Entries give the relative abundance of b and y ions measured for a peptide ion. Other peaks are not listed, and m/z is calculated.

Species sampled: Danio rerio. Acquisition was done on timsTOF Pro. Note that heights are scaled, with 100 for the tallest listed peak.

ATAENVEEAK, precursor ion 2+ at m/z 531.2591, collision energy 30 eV
218.15 26 y2
347.19 10 y3
373.17 37 b4
476.24 69 y4
487.21 51 b5
575.30 50 y5
586.28 34 b6
689.35 100 y6
818.39 57 y7
844.37 12 b8
889.43 62 y8
915.41 10 b9
990.47 12 y9

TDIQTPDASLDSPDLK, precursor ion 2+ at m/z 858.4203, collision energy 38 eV
260.20 21 y2
330.17 27 b3
375.22 22 y3
458.22 31 b4
472.28 30 y4
559.27 100 b5
559.31 35 y5
656.33 37 b6
674.34 28 y6
787.42 6 y7
842.39 36 b8
874.45 16 y8
945.49 18 y9
1157.57 14 y11
1258.62 33 y12
1386.67 14 y13

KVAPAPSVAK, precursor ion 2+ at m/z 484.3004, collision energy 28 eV
218.15 6 y2
299.21 20 b3
317.22 4 y3
396.26 6 b4
404.25 9 y4
467.30 11 b5
501.30 50 y5
564.35 4 b6
572.34 4 y6
651.38 12 b7
669.39 89 y7
740.43 100 y8
750.45 7 b8
821.49 11 b9
839.50 23 y9